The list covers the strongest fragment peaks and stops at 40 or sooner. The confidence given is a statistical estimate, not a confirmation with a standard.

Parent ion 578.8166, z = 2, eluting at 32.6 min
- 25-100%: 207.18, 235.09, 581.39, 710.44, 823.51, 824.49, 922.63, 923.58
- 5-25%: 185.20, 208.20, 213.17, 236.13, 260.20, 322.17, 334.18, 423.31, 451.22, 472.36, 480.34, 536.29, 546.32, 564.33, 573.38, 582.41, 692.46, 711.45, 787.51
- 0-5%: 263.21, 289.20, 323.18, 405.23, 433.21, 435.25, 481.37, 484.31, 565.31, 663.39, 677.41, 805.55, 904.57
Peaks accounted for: 207.18 a2, 235.09 b2, 260.20 y2, 334.18 b3, 405.23 y3-H2O, 423.31 y3, 480.34 y4, 481.37 y4 iso1, 564.33 y5-NH3, 565.31 y5-NH3 iso1, 581.39 y5, 582.41 y5 iso1, 677.41 b6, 692.46 y6-H2O, 710.44 y6, 711.45 y6 iso1, 805.55 y7-H2O, 823.51 y7, 824.49 y7 iso1, 904.57 y8-H2O, 922.63 y8, 923.58 y8 iso1
Potential peptides:
1. AYVLETGYIK, 0.99
Modified residues: none
Bonds covered: 7 of 9
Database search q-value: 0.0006
Order not fixed by the main ion series: A1-Y2, I9-K10

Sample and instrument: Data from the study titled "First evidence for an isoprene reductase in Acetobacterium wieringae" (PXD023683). Sample details: organism: enrichment culture (Acetobacterium wieringae and Comamonas sp.); material: cells; medium: H2/bicarbonate minimal medium; treatment: no isoprene; time: 10 days. Protease: trypsin. Instrument and fragmentation method: Orbitrap Fusion Lumos, HCD. Low-resolution MS/MS; allow 0.5 m/z on fragment masses.